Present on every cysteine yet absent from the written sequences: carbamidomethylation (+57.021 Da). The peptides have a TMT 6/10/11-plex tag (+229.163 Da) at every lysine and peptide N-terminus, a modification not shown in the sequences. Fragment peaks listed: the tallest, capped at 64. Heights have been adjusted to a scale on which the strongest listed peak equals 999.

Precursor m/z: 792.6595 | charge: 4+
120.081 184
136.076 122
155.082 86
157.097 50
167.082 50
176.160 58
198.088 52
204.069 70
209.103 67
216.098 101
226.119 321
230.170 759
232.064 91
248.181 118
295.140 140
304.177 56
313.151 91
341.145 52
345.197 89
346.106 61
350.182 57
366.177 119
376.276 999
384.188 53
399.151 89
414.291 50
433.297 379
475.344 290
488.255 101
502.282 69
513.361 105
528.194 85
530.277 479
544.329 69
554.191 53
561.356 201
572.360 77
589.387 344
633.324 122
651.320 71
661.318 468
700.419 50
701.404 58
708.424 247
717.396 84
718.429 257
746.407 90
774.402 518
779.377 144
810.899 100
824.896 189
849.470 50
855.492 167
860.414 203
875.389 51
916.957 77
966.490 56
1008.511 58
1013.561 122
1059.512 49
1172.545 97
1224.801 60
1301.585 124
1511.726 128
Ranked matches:
* DGQMLPGEDEPLHALVTANTMENVK (99%)
Modifications: only the fixed ones; Molecular formula: C130[13C]8H225N33[15N]2O45S2; Calculated monoisotopic mass: 3166.6044 Da; Mass error: +1.4 ppm; Backbone bonds with an ion: 16 of 24; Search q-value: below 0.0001; Residues the ladder does not order: G2-Q3, P6-D9, P11-L12, T17-T20
Peak labels: y1 (376.28), y2 (475.34), y3 (589.39), y4 (718.43), y5 (849.47), b1 (345.20), b3 (530.28), b4 (661.32), b5 (774.40), b9 (1172.55), b10 (1301.59), b12 (1511.73), b13^2+ (824.90), b14^2+ (860.41), b15^2+ (916.96), b16^2+ (966.49), y3-NH3 (572.36), y4-H2O (700.42), y4-NH3 (701.40), a3 (502.28), a4 (633.32), a5 (746.41), internal PG (155.08), internal NT-H2O (198.09), internal HA (209.10), internal NT (216.10), internal PGED (399.15), internal PGEDE (528.19), whole tag (230.17)

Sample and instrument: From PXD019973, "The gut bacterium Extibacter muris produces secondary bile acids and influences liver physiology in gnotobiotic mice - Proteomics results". Species: Mus musculus. Experimental condition: material: liver. For digestion, trypsin was used. The measurements were made on Q Exactive HF.